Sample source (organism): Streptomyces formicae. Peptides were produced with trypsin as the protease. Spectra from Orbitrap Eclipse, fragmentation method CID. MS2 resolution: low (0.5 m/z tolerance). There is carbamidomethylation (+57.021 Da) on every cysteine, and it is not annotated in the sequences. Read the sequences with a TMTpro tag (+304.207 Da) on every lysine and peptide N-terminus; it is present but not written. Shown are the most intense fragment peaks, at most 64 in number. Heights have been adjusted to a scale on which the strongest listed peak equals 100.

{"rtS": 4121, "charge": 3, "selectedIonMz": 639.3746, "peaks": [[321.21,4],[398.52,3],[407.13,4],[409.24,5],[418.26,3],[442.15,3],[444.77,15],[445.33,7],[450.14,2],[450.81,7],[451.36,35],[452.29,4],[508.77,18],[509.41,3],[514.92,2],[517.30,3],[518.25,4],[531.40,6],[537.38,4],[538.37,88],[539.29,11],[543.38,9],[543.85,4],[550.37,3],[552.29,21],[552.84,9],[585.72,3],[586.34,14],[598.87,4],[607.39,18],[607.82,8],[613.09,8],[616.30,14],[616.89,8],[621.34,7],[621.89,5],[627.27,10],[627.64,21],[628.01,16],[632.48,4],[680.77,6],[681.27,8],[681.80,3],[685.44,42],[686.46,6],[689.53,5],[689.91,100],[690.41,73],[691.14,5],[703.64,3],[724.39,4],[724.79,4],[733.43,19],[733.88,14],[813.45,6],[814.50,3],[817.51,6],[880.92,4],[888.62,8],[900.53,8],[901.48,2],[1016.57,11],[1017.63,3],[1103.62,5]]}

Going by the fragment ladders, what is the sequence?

The precursor at m/z 639.3746 with charge 3+ has a neutral mass of 1915.102 Da.

y series read C-terminus first; origin at water plus a proton (19.018):
y1 451.36: +432.34 = K(+304.21)
y2 538.37: +87.01 = S
y3 685.44: +147.07 = F
y4 813.45: +128.01 = Q
y5 900.53: +87.08 = S
Final y -> MH+: 1015.58 = unidentified residues

The b ladder begins at 1.007 (a proton) and is read from the N-terminus:
b1 418.26: +417.25 = L/I with the terminal +304.21
b2 531.40: +113.14 = L/I
b3 632.48: +101.08 = T
b5 817.51: +185.03 = a gap (could be A + N, or G + Q, in either order)
b6 888.62: +71.11 = A
b7 1016.57: +127.95 = Q
b8 1103.62: +87.05 = S

So far the sequence reads LLT{185.03}AQSQFSK, with masses in place of the unread parts. Each L may be isoleucine.

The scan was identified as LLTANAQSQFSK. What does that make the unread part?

185.03: AN, 185.080 by calculation
Whole peptide: calculated 1915.102 Da, measured 1915.102.

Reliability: very strong, 99%
Peak assignments:
  451.36 y1
  538.37 y2
  685.44 y3
  813.45 y4
  900.53 y5
  450.81 y5^2+
  514.92 y6^2+
  550.37 y7^2+
  418.26 b1
  531.40 b2
  632.48 b3
  817.51 b5
  888.62 b6
  444.77 b6^2+
  1016.57 b7
  508.77 b7^2+
  1103.62 b8
  552.29 b8^2+
  616.30 b9^2+
  689.91 b10^2+
  733.43 b11^2+
  543.38 b8-H2O^2+
  607.39 y8^2+ or b9-H2O^2+
  452.29 y1 isotope
  539.29 y2 isotope
  686.46 y3 isotope
  814.50 y4 isotope
  901.48 y5 isotope
  1017.63 b7 isotope